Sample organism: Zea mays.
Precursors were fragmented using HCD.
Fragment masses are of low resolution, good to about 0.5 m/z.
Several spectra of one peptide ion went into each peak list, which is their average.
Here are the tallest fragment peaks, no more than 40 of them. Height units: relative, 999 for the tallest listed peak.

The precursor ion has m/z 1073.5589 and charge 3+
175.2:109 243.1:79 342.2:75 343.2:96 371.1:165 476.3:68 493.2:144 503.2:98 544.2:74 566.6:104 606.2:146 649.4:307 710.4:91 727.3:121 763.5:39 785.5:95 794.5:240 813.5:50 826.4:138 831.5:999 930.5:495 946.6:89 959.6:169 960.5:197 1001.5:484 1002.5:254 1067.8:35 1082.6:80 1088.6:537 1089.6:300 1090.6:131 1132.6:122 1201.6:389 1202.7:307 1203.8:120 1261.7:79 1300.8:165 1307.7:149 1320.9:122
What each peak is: y1 175.2, a5 493.2, b5-18 503.2, b11^2+ 566.6, b7 649.4, b15-18^2+ 785.5, b15^2+ 794.5, y7-18 813.5, y7 831.5, y8 930.5, y9 1001.5, y9 iso1 1002.5, precursor-18^3+ 1067.8, y10 1088.6, y10 iso1 1089.6, b11 1132.6, y11 1201.6, y11 iso1 1202.7, b12 1261.7, y12 1300.8
Ranking:
1. KGTSFGAPC[Carbamidomethyl]LLENVLAEMVISAVPSIEMVR (confidence 0.90)
Formula: C141H236N36O43S3; Share of listed intensity explained: 71%; Order not fixed by the main ion series: K1-A7, P8-L11, N13-L15, A16-M18, P24-V29